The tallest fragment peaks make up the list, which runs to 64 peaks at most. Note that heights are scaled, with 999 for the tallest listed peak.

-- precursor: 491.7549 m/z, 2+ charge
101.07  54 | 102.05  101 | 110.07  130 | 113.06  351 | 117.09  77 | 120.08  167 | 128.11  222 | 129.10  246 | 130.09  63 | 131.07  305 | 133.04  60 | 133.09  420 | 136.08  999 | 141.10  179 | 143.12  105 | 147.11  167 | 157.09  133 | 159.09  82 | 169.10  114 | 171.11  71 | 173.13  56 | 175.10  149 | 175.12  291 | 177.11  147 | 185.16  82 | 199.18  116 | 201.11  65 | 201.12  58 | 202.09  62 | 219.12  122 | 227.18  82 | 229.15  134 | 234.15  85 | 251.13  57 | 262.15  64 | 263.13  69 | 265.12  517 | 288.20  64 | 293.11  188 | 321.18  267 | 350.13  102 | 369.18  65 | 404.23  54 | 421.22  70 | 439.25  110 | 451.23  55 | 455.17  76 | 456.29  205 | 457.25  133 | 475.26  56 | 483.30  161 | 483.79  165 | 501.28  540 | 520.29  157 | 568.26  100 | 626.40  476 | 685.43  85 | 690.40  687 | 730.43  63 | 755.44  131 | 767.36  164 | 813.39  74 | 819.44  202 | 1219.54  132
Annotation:
175.12  y1
421.22  y3
520.29  y4
690.40  y6
819.44  y7
293.11  b2
350.13  b3
456.29  y4-CH4SO
626.40  y6-CH4SO
755.44  y7-CH4SO
265.12  a2
102.05  immonium E
136.08  immonium Y
Rank 1: YEGLVM(ox)VR 99%
Formula: C43H71N11O13S; Precursor error: -0.1 ppm; Intensity explained: 38%; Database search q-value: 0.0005

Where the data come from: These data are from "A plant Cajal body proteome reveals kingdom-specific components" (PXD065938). Species sampled: Nicotiana benthamiana. Sample conditions: material: leaf nuclear fractions and isolated Cajal bodies; extract: fluorescence-activated sorted nuclei and particles, crosslink reversed; method: label-free, Orbitrap Exploris 480, top20 HCD; pooled peak list. The sample was digested using trypsin. Charge deconvolution was applied to those fragments whose charge was readable.